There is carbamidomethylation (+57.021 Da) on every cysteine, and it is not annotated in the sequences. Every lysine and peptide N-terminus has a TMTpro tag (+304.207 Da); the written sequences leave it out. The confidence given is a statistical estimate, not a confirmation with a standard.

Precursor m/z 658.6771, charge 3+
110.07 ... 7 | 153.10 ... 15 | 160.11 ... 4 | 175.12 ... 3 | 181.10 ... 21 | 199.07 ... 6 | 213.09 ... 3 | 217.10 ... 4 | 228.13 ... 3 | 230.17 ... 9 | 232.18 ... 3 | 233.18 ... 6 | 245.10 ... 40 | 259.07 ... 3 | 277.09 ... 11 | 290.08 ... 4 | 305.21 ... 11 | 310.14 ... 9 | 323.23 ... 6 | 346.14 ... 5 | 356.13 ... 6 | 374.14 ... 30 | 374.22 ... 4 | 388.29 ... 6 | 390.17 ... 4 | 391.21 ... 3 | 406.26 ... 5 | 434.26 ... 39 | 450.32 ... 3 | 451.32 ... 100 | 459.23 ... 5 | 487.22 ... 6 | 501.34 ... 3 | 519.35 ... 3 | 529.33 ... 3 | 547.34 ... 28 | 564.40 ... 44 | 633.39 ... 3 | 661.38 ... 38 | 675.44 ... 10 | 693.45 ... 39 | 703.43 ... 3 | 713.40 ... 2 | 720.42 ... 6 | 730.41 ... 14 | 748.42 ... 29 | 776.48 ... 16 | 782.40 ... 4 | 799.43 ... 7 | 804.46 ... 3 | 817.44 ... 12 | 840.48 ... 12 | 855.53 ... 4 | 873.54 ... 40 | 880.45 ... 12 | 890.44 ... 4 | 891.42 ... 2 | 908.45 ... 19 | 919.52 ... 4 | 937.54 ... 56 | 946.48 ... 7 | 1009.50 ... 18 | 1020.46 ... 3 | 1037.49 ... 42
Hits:
1. ELNSCEPM[Oxidation]EIK (confidence 99%)
Mods: oxidation on M8 | Error: -0.0 ppm | Matched intensity: 81% | Bond coverage: 10 of 10 | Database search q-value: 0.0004 | Source protein: E1 ubiquitin-activating enzyme (UBA1, A0A9F5IFX0)
Peak assignments:
m/z 217.10: int(PM[Oxidation]-CO)
m/z 228.13: int(LN)
m/z 245.10: int(PM[Oxidation])
m/z 259.07: int(M[Oxidation]E-H2O)
m/z 277.09: int(M[Oxidation]E)
m/z 290.08: int(CE)
m/z 305.21: tag ion
m/z 356.13: int(EPM[Oxidation]-H2O)
m/z 374.14: int(EPM[Oxidation])
m/z 390.17: int(M[Oxidation]EI)
m/z 406.26: a1
m/z 434.26: b1
m/z 451.32: y1
m/z 487.22: int(PM[Oxidation]EI)
m/z 519.35: a2
m/z 529.33: b2-H2O
m/z 547.34: b2
m/z 564.40: y2
m/z 633.39: a3
m/z 661.38: b3
m/z 675.44: y3-H2O
m/z 693.45: y3
m/z 720.42: a4
m/z 730.41: b4-H2O
m/z 748.42: b4
m/z 776.48: y4-CH4SO
m/z 840.48: y4
m/z 873.54: y5-CH4SO
m/z 880.45: a5
m/z 890.44: b5-H2O
m/z 891.42: b5-NH3
m/z 908.45: b5
m/z 919.52: y5-H2O
m/z 937.54: y5
m/z 1009.50: a6
m/z 1020.46: b6-NH3
m/z 1037.49: b6

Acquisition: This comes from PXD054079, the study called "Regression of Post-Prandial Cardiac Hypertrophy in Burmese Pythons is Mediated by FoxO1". The sample comes from Python bivittatus. The sample: material: heart ventricle tissue; mixed: pooled feeding timepoints (TMT multiplex). The protease here was trypsin. Spectra were acquired on Q Exactive HF-X. Fragment peaks have been charge-reduced to 1+ wherever their charge could be determined.